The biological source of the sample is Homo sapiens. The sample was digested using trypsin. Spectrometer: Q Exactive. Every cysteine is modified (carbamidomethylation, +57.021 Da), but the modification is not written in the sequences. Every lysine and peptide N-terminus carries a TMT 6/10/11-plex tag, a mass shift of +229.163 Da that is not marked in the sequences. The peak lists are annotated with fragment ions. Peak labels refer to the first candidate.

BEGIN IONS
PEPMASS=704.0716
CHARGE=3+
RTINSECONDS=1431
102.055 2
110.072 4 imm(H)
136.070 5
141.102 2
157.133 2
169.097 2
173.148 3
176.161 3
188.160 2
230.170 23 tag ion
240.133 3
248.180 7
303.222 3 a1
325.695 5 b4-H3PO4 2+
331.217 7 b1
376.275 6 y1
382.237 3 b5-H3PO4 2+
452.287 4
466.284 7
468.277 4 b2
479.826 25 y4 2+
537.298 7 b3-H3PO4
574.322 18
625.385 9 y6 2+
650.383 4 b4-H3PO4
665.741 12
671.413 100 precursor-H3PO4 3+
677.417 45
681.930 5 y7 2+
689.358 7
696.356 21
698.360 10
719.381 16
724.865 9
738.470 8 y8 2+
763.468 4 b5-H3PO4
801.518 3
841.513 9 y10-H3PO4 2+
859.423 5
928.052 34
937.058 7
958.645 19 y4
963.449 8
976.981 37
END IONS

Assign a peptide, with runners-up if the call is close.
#1 THS[Phospho]LLYQPQKK [0.99]

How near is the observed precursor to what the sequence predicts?
The error is -1.3 ppm relative to the theoretical m/z of 704.0725.

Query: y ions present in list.
y1, y4, y6, y7 and y8.

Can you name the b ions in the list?
b1 and b2.